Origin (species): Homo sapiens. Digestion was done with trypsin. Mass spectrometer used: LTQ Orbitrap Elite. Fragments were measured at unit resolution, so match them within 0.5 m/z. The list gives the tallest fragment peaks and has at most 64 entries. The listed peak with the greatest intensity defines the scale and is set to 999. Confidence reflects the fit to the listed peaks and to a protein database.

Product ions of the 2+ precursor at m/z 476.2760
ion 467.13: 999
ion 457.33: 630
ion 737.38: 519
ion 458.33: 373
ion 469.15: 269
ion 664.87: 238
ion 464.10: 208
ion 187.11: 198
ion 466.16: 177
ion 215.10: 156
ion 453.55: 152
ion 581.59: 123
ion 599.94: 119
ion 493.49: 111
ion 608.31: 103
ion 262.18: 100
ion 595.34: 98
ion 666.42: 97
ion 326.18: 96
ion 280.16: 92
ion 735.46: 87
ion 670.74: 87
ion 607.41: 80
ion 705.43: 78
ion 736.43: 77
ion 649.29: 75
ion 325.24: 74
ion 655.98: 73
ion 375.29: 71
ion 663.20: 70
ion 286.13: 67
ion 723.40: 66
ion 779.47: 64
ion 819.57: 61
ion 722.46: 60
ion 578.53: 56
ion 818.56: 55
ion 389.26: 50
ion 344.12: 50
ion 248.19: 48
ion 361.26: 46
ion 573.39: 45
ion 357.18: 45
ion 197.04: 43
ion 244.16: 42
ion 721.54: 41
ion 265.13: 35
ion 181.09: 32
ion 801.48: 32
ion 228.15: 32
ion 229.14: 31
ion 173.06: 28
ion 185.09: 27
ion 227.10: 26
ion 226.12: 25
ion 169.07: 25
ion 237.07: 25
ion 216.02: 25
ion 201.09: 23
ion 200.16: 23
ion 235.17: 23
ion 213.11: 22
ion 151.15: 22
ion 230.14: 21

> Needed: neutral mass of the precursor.
Using (m/z − 1.00728) × 2, the mass is 950.537 Da.

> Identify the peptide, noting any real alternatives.
TLAAFPAEK(+4) (very strong)

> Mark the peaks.
151.15: y1; 280.16: y2; 595.34: y5; 666.42: y6; 737.38: y7; 215.10: b2; 286.13: b3; 357.18: b4; 801.48: b8; 262.18: y2-H2O; 649.29: y6-NH3; 197.04: b2-H2O; 187.11: a2; 467.13: prec-H2O 2+